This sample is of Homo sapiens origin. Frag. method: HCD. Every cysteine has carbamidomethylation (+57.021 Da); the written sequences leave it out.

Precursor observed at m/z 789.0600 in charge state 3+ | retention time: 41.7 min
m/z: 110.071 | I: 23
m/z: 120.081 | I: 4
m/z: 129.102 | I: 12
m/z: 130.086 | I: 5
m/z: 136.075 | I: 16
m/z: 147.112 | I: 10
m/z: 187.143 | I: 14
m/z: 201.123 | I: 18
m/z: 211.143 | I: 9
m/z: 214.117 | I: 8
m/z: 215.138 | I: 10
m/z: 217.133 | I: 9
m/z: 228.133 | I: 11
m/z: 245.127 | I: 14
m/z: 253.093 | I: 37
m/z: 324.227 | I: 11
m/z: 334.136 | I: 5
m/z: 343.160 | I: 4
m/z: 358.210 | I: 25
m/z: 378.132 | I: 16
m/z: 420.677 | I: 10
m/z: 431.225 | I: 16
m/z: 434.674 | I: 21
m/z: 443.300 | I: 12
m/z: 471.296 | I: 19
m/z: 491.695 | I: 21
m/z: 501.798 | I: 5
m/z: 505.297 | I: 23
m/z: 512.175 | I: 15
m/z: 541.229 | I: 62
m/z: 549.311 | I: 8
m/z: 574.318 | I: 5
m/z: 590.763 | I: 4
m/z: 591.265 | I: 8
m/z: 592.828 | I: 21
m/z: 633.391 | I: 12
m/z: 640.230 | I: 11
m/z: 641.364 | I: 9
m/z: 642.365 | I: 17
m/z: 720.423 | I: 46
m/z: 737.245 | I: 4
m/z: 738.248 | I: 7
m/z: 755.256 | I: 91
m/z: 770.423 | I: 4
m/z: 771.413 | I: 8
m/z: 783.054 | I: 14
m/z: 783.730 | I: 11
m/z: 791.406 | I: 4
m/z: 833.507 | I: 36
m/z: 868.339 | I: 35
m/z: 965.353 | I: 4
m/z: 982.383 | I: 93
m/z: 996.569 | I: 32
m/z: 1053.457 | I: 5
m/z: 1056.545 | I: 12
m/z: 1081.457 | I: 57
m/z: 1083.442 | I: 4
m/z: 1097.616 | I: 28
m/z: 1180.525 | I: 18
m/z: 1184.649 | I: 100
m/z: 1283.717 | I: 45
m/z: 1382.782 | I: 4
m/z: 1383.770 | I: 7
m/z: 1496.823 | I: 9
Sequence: HDSGDQDINVVSTYISKM(ox)KVI (confidence 90%)
PTMs: oxidation on M18
Formula: C101H165N27O36S
Intensity explained: 47%
From protein: 5'-nucleotidase (NT5E, P21589)
Organism: Homo sapiens
Neutral mass: 2364.158 Da
Order not shown by the fragments: H1-D2, S3-D5, S12-I21
Peak annotations:
  253.093 b2
  512.175 b5
  640.230 b6
  755.256 b7
  378.132 b7(2+)
  868.339 b8
  434.674 b8(2+)
  982.383 b9
  491.695 b9(2+)
  1081.457 b10
  541.229 b10(2+)
  1180.525 b11
  590.763 b11(2+)
  737.245 b7-H2O
  965.353 b9-NH3
  1053.457 a10
  783.054 precursor-H2O(3+)
  201.123 int IS
  214.117 int NV
  228.133 int IN
  343.160 int DIN
  110.071 H immonium
  136.075 Y immonium